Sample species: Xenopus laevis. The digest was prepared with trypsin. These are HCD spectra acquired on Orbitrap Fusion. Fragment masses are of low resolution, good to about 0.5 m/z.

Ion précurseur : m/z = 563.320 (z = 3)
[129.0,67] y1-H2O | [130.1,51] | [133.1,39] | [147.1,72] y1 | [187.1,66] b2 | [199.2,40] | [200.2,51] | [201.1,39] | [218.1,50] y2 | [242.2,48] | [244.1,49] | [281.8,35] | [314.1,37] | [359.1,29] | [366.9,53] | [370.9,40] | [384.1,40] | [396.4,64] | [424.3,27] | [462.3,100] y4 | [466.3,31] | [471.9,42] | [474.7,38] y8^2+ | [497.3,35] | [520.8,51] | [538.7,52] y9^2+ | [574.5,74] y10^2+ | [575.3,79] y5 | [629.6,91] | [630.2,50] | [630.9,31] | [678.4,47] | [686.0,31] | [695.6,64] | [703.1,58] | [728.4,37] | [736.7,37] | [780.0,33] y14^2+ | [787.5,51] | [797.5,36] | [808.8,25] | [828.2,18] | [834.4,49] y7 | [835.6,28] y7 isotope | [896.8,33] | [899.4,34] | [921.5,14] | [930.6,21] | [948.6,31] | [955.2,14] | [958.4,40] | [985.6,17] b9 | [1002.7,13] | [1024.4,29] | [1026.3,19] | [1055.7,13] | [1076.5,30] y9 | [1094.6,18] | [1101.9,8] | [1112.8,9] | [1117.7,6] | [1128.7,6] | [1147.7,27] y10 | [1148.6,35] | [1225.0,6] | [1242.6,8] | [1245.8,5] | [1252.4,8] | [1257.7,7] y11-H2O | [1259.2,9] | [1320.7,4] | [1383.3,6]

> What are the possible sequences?
EGLLQAELMKLPFAK (99%)

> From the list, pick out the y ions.
y1, y2, y4, y5, y7, y8, y9, y10 and y14.

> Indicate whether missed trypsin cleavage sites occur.
It contains 1, located after K10.